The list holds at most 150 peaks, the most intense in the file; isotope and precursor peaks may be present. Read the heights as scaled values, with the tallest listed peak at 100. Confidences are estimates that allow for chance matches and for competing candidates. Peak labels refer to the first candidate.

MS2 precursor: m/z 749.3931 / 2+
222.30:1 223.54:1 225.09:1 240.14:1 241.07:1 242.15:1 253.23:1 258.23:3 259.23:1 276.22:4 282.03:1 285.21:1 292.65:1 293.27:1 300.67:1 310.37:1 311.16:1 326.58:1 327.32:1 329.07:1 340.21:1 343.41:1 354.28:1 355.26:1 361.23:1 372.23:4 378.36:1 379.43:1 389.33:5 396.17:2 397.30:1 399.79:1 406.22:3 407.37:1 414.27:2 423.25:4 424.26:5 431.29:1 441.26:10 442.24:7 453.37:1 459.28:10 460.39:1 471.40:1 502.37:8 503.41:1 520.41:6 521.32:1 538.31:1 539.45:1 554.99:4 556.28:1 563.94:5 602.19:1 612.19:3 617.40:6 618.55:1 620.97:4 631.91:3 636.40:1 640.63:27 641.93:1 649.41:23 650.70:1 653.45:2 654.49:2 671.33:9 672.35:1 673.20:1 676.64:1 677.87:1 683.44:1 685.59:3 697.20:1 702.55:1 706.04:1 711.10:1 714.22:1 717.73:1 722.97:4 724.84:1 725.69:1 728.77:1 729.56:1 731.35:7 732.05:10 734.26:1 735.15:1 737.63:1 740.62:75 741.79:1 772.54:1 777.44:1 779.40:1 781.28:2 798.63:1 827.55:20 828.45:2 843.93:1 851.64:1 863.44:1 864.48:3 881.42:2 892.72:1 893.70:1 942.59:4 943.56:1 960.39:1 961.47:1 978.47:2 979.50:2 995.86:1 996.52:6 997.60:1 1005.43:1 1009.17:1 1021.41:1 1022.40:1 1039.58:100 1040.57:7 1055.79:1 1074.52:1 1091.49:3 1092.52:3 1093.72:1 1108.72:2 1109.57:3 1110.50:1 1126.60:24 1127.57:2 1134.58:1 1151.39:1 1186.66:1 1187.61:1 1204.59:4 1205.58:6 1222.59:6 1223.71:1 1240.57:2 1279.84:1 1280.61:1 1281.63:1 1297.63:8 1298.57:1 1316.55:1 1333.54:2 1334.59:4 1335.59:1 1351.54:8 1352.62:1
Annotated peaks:
y2+ +EK 276.22
y3+ +I 389.33
y4+ +L 502.37
y5+ +D 617.40
y7+ +PL 827.55
y8+ +D 942.59
y9+ +P 1039.58
y9++ 520.41
y10+ +S 1126.60
y10++ 563.94
y11+ +N 1240.57
y11++ 620.97
y12+ +G 1297.63
y12++ 649.41
b5+ 459.28
b7+ +PD 671.33
b10+ +PLD 996.52
b13+ +LIE 1351.54
y10-H2O+ 1108.72
y12-H2O++ 640.63
b5-H2O+ 441.26
b9-NH3+ 864.48
b10-NH3+ 979.50
b11-H2O+ 1091.49
b12-H2O+ 1204.59
b12-NH3+ 1205.58
b13-NH3+ 1334.59
parent-H2O++ 740.62
b5+ M+1 460.39
y4+ M+1 503.41
y5+ M+1 618.55
b7+ M+1 672.35
y7+ M+1 828.45
y8+ M+1 943.56
b10+ M+1 997.60
y9+ M+1 1040.57
y10+ M+1 1127.57
y12+ M+1 1298.57
b13-NH3+ M+1 1335.59
b13+ M+1 1352.62
Suggested sequence: SLGNSPDPLDLIEK
Posterior probability: 99%
Chemical formula: C65H108N16O24; Calculated mass: 1496.7722 Da; Precursor error: -0.4 ppm; Share of listed intensity explained: 74%; Bond coverage: 11 of 13; Neutral mass: 1496.772 Da

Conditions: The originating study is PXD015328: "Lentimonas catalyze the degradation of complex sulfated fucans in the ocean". The sample: organism: Lentimonas sp; material: cells; extract: soluble proteins, in-gel tryptic digest. Digestion enzyme: trypsin. Tandem mass spectra were obtained on LTQ Orbitrap by means of CID fragmentation. Fragments were measured at unit resolution, so match them within 0.5 m/z.